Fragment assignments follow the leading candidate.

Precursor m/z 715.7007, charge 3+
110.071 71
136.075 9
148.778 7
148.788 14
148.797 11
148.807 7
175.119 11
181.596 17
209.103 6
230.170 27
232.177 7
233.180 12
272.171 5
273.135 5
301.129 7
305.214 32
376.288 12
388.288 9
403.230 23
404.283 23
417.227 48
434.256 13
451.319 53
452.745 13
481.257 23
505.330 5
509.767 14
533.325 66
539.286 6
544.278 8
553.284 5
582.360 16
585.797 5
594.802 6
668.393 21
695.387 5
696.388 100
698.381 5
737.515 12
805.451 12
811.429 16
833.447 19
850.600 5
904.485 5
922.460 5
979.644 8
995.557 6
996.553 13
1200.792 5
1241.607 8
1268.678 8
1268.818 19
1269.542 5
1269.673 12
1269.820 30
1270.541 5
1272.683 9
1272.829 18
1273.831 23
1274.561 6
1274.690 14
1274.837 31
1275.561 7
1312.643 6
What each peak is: y1 +K[TMTpro] at 451.319; y2 +M at 582.360; y4 +NS[Formyl] at 811.429; y9 at 1241.607; y10 +A at 1312.643; b1 +[TMTpro]-V at 404.283; b2 +E at 533.325; b3 +Y at 696.388; b4 +H at 833.447; b4^2+ at 417.227; b5 +A at 904.485; b5^2+ at 452.745; b6^2+ +G at 481.257; b7^2+ +G at 509.767; b8^2+ +S at 553.284; y5-NH3 at 922.460; b8-H2O^2+ at 544.278; b9-H2O^2+ at 594.802; a1 at 376.288; a2 at 505.330; a3 at 668.393; a4 at 805.451; int HA at 209.103; int YH-CO at 273.135; int YH at 301.129; imm. H at 110.071; imm. Y at 136.075; whole tag at 305.214
Hits:
- [TMTpro]-VEYHAGGSTQNS[Formyl]MK[TMTpro] | 0.85
Modifications: a TMTpro tag on the N-terminus, formylation on S12 and a TMTpro tag on K14
Formula: C79[13C]14H147N21[15N]4O30S
Monoisotopic mass: 2144.0817 Da
Share of listed intensity explained: 59%
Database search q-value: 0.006
Protein's organism: Mus musculus
Precursor neutral mass: 2144.080 Da
Residues the ladder does not order: T9-Q10, N11-S12

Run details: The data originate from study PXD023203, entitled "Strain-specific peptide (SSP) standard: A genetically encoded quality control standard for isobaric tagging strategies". The material is from Mus musculus. Recorded for this sample: material: liver; mixed channels: liver from 8 mouse strains (129S1/SvImJ, A/J, C57BL/6J, CAST/EiJ, NOD/ShiLtJ, NZO/HlLtJ, PWK/PhJ, WSB/EiJ). The proteins underwent trypsin digestion. Which instrument and fragmentation? Orbitrap Eclipse and HCD.